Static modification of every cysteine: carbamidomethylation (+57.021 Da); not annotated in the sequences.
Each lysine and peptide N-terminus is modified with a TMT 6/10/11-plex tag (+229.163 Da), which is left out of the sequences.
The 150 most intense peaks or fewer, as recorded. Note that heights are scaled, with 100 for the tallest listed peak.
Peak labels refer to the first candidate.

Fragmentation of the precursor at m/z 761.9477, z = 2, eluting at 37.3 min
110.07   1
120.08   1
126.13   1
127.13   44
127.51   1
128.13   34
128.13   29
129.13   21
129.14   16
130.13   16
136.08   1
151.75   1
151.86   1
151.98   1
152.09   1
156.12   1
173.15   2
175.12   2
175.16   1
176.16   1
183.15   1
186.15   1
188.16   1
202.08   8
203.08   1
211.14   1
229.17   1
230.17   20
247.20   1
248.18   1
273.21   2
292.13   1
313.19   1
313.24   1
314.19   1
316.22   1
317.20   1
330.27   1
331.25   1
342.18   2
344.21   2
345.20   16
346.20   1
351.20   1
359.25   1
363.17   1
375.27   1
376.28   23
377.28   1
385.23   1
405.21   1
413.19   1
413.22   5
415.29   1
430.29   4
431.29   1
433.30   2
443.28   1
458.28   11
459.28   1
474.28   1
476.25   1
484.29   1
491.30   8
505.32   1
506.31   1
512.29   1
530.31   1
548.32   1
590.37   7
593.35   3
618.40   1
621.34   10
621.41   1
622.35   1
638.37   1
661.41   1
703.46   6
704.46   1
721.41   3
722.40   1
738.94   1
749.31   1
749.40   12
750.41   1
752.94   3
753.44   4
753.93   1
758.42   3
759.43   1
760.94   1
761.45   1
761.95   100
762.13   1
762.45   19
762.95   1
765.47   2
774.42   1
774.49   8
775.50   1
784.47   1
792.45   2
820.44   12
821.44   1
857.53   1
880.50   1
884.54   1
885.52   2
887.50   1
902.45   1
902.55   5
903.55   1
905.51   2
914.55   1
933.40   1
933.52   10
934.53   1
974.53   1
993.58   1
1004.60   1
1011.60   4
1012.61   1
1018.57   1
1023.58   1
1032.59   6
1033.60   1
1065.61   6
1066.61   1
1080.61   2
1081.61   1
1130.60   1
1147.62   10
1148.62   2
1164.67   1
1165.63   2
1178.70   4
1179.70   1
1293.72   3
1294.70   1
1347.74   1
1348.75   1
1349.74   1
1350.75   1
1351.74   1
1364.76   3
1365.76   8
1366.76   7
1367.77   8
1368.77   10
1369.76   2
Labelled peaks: [(761.95, "p^2+"), (127.13, "reporter"), (128.13, "reporter"), (128.13, "reporter"), (376.28, "y_1"), (129.13, "reporter"), (230.17, "intact tag"), (762.45, "p^2+ isotope"), (130.13, "reporter"), (345.20, "b_1"), (129.14, "reporter"), (749.40, "b_4"), (820.44, "b_5"), (458.28, "b_2"), (621.34, "b_3"), (933.52, "b_6"), (1147.62, "b_8"), (774.49, "y_5"), (491.30, "y_2"), (590.37, "y_3"), (703.46, "y_4"), (1065.61, "y_7"), (1032.59, "b_7"), (902.55, "y_6"), (430.29, "a_2"), (753.44, "p-17^2+"), (1178.70, "y_8"), (593.35, "a_3"), (752.94, "p-18^2+"), (721.41, "a_4"), (885.52, "y_6-17"), (792.45, "a_5"), (1148.62, "b_8 isotope"), (750.41, "b_4 isotope"), (821.44, "b_5 isotope"), (136.08, "Y immonium"), (377.28, "y_1 isotope"), (775.50, "y_5 isotope"), (1179.70, "y_8 isotope"), (622.35, "b_3 isotope"), (1066.61, "y_7 isotope"), (934.53, "b_6 isotope"), (1033.60, "b_7 isotope"), (1130.60, "b_8-17"), (126.13, "reporter"), (476.25, "internal-LYQA"), (884.54, "y_6-18"), (292.13, "internal-YQ"), (1004.60, "a_7"), (363.17, "internal-YQA"), (753.93, "p-17^2+ isotope"), (459.28, "b_2 isotope"), (359.25, "y_1-17"), (313.19, "internal-QAL"), (346.20, "b_1 isotope"), (704.46, "y_4 isotope"), (903.55, "y_6 isotope"), (317.20, "a_1"), (474.28, "y_2-17"), (431.29, "a_2 isotope"), (405.21, "internal-LYQ"), (762.95, "p^2+ 2nd isotope")]
Best match: DLYQALVDK [99%]
PTMs: only the fixed ones; Monoisotopic mass: 1521.8808 Da; Backbone bonds with an ion: 8 of 8; Protein match: Glyoxylate/hydroxypyruvate reductase B (EU348_10285, A0A411DMG2); Protein positions: 245-253; Precursor neutral mass: 1521.881 Da; Order taken from the database: none

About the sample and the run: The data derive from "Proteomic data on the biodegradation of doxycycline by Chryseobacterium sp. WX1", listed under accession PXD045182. Taxonomy: Chryseobacterium sp. P567. Experimental condition: strain: WX1; material: cells; time: 24 h; medium: doxycycline degradation medium. The enzyme used for digestion was trypsin. Spectra were acquired by HCD fragmentation; the instrument was Orbitrap Exploris 480.